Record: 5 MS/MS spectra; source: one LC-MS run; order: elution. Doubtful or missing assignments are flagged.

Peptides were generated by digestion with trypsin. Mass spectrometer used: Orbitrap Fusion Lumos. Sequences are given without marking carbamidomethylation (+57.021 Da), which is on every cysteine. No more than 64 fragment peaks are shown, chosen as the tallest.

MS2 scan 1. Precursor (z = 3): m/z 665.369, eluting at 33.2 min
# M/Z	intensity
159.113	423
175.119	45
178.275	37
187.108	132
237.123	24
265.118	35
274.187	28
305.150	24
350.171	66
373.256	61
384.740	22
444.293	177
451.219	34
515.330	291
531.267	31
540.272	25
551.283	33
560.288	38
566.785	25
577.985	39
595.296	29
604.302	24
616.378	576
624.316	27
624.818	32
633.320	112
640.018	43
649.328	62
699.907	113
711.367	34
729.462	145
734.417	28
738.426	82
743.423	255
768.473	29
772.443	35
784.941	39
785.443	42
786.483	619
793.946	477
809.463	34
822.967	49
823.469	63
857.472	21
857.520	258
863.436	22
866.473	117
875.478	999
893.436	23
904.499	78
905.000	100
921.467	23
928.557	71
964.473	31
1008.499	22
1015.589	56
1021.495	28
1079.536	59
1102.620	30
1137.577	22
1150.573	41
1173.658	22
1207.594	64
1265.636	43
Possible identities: no peptide assigned

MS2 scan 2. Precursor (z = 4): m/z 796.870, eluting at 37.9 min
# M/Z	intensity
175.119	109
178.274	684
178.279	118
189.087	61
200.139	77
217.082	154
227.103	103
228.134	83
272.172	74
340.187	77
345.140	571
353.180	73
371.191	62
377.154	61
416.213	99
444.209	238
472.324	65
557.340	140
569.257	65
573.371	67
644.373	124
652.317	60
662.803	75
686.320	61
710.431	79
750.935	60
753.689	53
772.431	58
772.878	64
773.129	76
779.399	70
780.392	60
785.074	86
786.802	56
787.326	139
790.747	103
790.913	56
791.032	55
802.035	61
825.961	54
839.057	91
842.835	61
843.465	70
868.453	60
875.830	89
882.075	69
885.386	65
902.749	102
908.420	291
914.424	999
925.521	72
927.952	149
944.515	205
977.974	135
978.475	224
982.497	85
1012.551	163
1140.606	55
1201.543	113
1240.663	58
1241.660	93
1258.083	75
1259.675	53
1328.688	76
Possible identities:
- TDQVPEINDW[+31.9898]THCVETSQSQSHTLAIR	0.85
Ions assigned:
| m/z | ion |
|---|---|
| 914.424 | y23^3 |
| 345.140 | b3 |
| 444.209 | b4 |
| 978.475 | y17^2 13C |
| 1012.551 | y9 |
| 217.082 | b2 |
| 787.326 | PEINDW[+31.9898] internal |
| 977.974 | y17^2 |
| 1201.543 | y20^2 |
| 175.119 | y1 |
| 227.103 | PE internal |
| 416.213 | a4 |
| 839.057 | y21^3 |
| 228.134 | QV internal |
| 710.431 | y6 |
| 340.187 | PEI internal |
| 200.139 | QV-CO internal |
| 1328.688 | y12 |
| 1258.083 | y21^2 |
| 925.521 | y8 |
| 882.075 | y22^3 |
| 573.371 | y5 |
| 472.324 | y4 |
| 569.257 | PEIND internal |
| 189.087 | a2 |
| 652.317 | y17^3 |
| 1140.606 | y10 |

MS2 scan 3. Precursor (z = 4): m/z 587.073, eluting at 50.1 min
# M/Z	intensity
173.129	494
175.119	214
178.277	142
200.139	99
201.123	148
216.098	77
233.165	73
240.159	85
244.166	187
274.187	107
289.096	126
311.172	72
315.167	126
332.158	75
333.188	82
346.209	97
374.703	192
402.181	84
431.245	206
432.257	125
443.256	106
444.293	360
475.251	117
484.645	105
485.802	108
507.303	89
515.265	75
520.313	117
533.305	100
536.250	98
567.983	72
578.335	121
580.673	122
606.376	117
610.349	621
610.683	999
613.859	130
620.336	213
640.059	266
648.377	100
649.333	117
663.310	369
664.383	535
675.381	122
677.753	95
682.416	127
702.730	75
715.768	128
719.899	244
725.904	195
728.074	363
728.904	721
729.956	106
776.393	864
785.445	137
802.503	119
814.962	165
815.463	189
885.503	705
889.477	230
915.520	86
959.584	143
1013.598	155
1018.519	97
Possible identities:
- YN[+0.9840]RLDIIETNVKPSILEAQK	0.95
Ions assigned:
| m/z | ion |
|---|---|
| 776.393 | b6 |
| 728.904 | y13^2 |
| 885.503 | y8 |
| 664.383 | y12^2 |
| 663.310 | b5 |
| 728.074 | y19^3 |
| 719.899 | y13-H2O^2 |
| 889.477 | b7 |
| 1013.598 | y9 |
| 785.445 | y14^2 |
| 613.859 | y11^2 |
| 315.167 | TNV internal |
| 475.251 | y4 |
| 443.256 | y8^2 |
| 346.209 | y3 |
| 1018.519 | b8 |
| 507.303 | y9^2 |
| 332.158 | b5^2 |

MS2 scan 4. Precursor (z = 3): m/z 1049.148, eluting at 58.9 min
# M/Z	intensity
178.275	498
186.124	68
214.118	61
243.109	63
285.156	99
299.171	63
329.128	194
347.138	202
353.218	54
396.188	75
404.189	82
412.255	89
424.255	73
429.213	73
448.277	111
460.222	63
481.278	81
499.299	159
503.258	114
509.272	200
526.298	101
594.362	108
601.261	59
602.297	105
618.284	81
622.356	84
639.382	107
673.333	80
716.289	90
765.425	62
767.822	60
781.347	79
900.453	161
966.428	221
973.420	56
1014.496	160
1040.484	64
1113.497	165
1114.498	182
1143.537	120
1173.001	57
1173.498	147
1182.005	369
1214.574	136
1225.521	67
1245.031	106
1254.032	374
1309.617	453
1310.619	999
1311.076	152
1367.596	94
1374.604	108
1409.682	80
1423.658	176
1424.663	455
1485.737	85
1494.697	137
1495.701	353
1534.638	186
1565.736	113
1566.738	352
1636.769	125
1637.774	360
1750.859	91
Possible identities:
- IGIQNLGSPLW[+31.9898]GDDICCAENGGNSHSLTK	0.35
Ions assigned:
| m/z | ion |
|---|---|
| 1254.032 | y23^2 |
| 1182.005 | y21^2 |
| 509.272 | b5-NH3 |
| 1534.638 | y14 |
| 900.453 | y9 |
| 1014.496 | y10 |
| 1173.498 | y21-NH3^2 |
| 1214.574 | y12 |
| 1143.537 | y11 |
| 448.277 | y4 |
| 1374.604 | y13 |
| 639.382 | b6 |
| 1245.031 | y23-H2O^2 |
| 526.298 | b5 |
| 285.156 | NLG internal |
| 1367.596 | y25^2 |
| 716.289 | PLW[+31.9898]GDD internal |
| 412.255 | b4 |
| 622.356 | b6-NH3 |
| 429.213 | PLW[+31.9898] internal |
| 1225.521 | y22^2 |
| 299.171 | GIQ internal |
| 765.425 | b8-H2O |
| 767.822 | y14^2 |
| 601.261 | PLW[+31.9898]GD internal |
| 1173.001 | y21-H2O^2 |

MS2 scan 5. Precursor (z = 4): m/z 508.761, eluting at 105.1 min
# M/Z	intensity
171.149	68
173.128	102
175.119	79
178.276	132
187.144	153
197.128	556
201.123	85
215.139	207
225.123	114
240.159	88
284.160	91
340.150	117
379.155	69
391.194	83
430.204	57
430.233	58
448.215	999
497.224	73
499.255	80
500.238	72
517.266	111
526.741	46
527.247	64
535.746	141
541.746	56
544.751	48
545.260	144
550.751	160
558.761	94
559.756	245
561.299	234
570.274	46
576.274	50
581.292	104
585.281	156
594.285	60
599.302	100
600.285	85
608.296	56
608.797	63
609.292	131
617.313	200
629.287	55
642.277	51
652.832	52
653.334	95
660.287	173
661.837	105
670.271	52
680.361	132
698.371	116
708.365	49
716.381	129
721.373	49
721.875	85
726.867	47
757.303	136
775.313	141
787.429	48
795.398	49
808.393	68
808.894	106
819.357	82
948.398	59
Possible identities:
- VTTLSDVVVGLESFIGSER + an aluminium ion in place of three protons (+23.958 Da) (site open)	0.90
Ions assigned:
| m/z | ion |
|---|---|
| 448.215 | y4 |
| 197.128 | TL-H2O internal |
| 559.756 | y10^2 |
| 561.299 | y5 |
| 215.139 | TL internal |
| 617.313 | b6 |
| 550.751 | y10-H2O^2 |
| 187.144 | TL-CO internal |
| 609.292 | y11^2 |
| 716.381 | b7 |
| 698.371 | b7-H2O |
| 173.128 | a2 |
| 599.302 | b6-H2O |
| 284.160 | b3-H2O |
| 201.123 | b2 |
| 600.285 | y11-H2O^2 |
| 391.194 | y3 |
| 175.119 | y1 |
| 948.398 | y8 |
| 430.204 | y4-H2O |
| 708.365 | y6 |
| 795.398 | y7 |